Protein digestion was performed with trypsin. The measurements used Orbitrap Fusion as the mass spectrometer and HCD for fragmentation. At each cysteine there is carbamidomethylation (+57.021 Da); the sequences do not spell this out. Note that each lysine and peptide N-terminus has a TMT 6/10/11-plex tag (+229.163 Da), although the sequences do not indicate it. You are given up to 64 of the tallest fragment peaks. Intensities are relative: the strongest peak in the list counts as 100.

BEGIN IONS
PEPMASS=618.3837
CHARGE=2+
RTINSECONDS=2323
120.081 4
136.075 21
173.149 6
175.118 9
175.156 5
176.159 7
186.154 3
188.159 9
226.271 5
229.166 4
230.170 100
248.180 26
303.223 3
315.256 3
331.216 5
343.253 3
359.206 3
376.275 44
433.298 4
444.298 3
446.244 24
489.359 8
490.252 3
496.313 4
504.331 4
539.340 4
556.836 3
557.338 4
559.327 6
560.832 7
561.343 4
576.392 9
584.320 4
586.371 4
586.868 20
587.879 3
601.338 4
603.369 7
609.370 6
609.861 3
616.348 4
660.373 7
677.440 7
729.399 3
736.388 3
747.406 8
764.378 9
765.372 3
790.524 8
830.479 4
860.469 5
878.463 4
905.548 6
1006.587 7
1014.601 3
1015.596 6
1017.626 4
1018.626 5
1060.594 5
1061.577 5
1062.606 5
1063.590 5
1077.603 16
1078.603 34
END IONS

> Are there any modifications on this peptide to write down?
Nope.

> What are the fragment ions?
ion	m/z
intact tag	230.170
y1	376.275
b2	446.244
y3	576.392
b5	747.406
y5	790.524
y2	489.359
y4	677.440
b4	660.373
b3	559.327
y6	905.548
b1	331.216
a1	303.223
b5-H2O	729.399

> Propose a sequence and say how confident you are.
TDLTSLK
Confidence: 99%

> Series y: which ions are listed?
y1, y2, y3, y4, y5 and y6.

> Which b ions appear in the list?
b1, b2, b3, b4 and b5.

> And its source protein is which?
G protein-regulated inducer of neurite outgrowth 1 (GPRIN1, Q7Z2K8), residues 400 to 406.

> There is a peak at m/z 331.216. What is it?
At m/z 331.216: b1, corresponding to the first residue (T), charge 1+.